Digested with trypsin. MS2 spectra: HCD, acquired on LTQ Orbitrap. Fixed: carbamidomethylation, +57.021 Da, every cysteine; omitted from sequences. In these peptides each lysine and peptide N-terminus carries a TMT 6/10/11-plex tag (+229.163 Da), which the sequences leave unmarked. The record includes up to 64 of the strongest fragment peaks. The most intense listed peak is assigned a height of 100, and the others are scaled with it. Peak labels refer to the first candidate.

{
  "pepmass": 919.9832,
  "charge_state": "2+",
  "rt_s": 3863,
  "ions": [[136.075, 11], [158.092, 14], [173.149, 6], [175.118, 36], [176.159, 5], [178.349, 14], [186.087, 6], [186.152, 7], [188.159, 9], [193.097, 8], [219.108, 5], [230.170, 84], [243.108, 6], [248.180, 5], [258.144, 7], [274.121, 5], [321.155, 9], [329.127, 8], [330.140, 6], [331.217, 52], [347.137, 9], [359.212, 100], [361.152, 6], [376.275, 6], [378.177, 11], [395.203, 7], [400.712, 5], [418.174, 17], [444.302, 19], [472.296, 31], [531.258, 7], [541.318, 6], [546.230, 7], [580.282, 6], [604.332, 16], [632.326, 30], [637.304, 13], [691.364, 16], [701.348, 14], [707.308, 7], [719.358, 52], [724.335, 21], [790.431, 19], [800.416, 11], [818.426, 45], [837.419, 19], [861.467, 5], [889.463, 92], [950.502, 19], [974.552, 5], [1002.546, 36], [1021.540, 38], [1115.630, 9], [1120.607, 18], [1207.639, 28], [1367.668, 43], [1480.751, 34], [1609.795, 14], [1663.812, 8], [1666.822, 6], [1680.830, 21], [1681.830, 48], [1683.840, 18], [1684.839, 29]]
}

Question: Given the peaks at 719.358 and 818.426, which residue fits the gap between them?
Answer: Gap of 99.068 observed, consistent with residue mass 99.068 for valine (V).

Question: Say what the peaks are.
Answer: imm Y 136.075 | y1-NH3 158.092 | y1 175.118 | internal GQ 186.087 | cleaved tag 230.170 | internal GGQ 243.108 | internal SVA 258.144 | internal IC 274.121 | y2-NH3 321.155 | internal CSV-H2O 329.127 | internal SGGQ 330.140 | a1 331.217 | internal CSV 347.137 | b1 359.212 | internal ICS 361.152 | y3-NH3 378.177 | y3 395.203 | internal CSVA 418.174 | a2 444.302 | b2 472.296 | y5 580.282 | b3 632.326 | y6 637.304 | a4 691.364 | b4-H2O 701.348 | y7-NH3 707.308 | b4 719.358 | y7 724.335 | a5 790.431 | b5-H2O 800.416 | b5 818.426 | y8 837.419 | a6 861.467 | b6 889.463 | y9 950.502 | a7 974.552 | b7 1002.546 | y10 1021.540 | b8 1115.630 | y11 1120.607 | y12 1207.639 | y13 1367.668 | y14 1480.751

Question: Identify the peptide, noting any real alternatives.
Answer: EICSVAIISGGQGYR (0.99)

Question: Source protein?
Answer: Rho guanine nucleotide exchange factor 10-like protein (ARHGEF10L, Q9HCE6, Homo sapiens), residues 1234 to 1248; it is shared, with other genes numbering 1.